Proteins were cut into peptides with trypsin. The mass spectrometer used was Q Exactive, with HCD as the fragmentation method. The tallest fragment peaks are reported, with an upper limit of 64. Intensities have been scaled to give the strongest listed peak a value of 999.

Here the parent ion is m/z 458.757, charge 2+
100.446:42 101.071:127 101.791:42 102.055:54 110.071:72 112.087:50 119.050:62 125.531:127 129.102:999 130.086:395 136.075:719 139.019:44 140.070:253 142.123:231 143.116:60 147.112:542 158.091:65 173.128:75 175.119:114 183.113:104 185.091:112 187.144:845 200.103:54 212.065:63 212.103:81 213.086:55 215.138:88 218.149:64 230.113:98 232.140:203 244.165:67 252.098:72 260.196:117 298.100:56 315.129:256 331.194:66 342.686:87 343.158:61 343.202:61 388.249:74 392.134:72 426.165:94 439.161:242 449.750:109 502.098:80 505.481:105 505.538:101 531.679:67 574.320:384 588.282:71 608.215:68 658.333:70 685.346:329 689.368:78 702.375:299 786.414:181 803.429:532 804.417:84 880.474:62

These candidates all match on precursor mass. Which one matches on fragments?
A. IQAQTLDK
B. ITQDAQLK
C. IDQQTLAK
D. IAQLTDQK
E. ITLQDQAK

B
The counts of b and y ions that match are 2 for A, 8 for B, 3 for C, 2 for D and 5 for E.

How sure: very strong, 99%
Labelled peaks:
mz,ion
101.07,imm(Q)
129.10,y1-H2O
130.09,y1-NH3
147.11,y1
187.14,a2
200.10,AQ internal
212.10,TQ-H2O internal
215.14,b2
230.11,TQ internal
260.20,y2
315.13,QDA internal
342.69,y6-H2O²⁺
343.20,b3
388.25,y3
449.75,p-H2O²⁺
574.32,y5
685.35,y6-NH3
702.38,y6
803.43,y7